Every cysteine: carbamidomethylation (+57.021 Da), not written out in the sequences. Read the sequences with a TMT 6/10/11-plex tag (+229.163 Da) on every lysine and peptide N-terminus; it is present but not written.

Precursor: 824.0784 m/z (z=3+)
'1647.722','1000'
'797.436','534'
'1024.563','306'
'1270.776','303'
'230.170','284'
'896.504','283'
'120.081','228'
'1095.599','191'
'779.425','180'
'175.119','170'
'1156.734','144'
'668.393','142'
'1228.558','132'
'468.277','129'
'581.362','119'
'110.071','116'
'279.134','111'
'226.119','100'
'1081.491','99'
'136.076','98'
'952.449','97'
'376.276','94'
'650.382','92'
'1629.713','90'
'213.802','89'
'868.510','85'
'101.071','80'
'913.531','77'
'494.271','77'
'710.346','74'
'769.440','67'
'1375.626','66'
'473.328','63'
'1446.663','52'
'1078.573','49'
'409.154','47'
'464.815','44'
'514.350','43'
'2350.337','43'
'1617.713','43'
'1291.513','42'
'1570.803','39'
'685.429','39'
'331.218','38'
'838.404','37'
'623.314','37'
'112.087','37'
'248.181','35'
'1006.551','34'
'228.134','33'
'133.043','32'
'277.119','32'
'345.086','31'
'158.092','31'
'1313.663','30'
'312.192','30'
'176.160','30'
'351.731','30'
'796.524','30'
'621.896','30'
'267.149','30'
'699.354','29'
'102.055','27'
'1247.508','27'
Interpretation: THLSEVQAFFENQSEATFR, probability 0.99
Formula: C107[13C]4H165N28[15N]O35 | Theoretical neutral mass: 2469.2127 Da | Matched intensity: 58% | Backbone bonds with an ion: 16 of 18 | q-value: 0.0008 | Precursor neutral mass: 2469.213 Da
Peaks accounted for: y1 175.119 | y4 494.271 | y5 623.314 | y6 710.346 | y7 838.404 | y8 952.449 | y9 1081.491 | y10 1228.558 | y11 1375.626 | y12 1446.663 | b1 331.218 | b2 468.277 | b3 581.362 | b4 668.393 | b5 797.436 | b6 896.504 | b7 1024.563 | b8 1095.599 | y1-NH3 158.092 | b4-H2O 650.382 | b5-H2O 779.425 | b7-H2O 1006.551 | b8-NH3 1078.573 | a5 769.440 | a6 868.510 | internal VQ 228.134 | internal FE 277.119 | immonium Q 101.071 | immonium E 102.055 | immonium H 110.071 | immonium R-NH3 112.087 | immonium F 120.081 | cleaved tag 230.170

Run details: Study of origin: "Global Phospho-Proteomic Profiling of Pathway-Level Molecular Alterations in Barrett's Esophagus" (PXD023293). The sample was sourced from Homo sapiens. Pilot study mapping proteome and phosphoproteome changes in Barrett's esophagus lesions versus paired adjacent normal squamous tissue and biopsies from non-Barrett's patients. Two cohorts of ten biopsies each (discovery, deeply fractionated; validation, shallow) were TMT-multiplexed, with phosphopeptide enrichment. Experimental condition: material: esophageal biopsy; multiplexed: Barrett's esophagus, paired adjacent normal and non-Barrett's control biopsies. The proteins underwent trypsin digestion. The instrument in this experiment was Q Exactive HF-X. Where isotope peaks gave a fragment's charge, it was converted to its singly charged m/z.